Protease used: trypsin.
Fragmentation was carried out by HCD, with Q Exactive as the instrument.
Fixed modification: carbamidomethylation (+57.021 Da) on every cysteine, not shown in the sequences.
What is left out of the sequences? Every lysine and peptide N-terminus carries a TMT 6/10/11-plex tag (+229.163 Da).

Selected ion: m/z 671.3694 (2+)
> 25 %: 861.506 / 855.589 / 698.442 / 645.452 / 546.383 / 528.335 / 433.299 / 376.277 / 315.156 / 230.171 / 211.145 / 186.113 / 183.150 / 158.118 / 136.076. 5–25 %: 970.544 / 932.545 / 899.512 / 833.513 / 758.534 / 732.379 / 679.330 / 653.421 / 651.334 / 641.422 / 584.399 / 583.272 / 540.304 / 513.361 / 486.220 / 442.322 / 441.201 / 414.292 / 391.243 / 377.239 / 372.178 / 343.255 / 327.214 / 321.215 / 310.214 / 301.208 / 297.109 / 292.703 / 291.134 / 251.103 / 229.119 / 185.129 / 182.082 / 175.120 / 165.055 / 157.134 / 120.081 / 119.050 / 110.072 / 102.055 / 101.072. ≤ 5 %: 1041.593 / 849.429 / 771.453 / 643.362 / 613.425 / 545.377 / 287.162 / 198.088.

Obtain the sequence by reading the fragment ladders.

Neutral mass 1340.724 Da (precursor m/z 671.3694, 2+).

b fragments, read from the N-terminus, starting with one proton (1.007):
b1 301.208: +300.201 = A with the terminal +229.16
b2 414.292: +113.084 = L/I
b3 528.335: +114.043 = N
b4 641.422: +113.087 = L/I
b5 698.442: +57.020 = G
b6 861.506: +163.064 = Y
b7 932.545: +71.039 = A
Interval from the last b ion to the full peptide (MH+ less H2O): 391.18 = residues left unassigned

Reading, N- to C-terminus: ALNLGYA[391.18 Da] (unresolved stretches are given as masses). L = Leu or Ile.

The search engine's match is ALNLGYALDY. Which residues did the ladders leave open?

The gap of 391.18 is LDY, calculated 391.174.
Peptide mass: 1340.718 Da (calculated).

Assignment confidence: very strong, 99%
Peak identities: 136.08 = Y immonium, 182.08 = y1, 230.17 = intact tag, 297.11 = y2, 301.21 = b1, 414.29 = b2, 528.34 = b3, 613.43 = a4, 641.42 = b4, 698.44 = b5, 833.51 = a6, 861.51 = b6, 932.55 = b7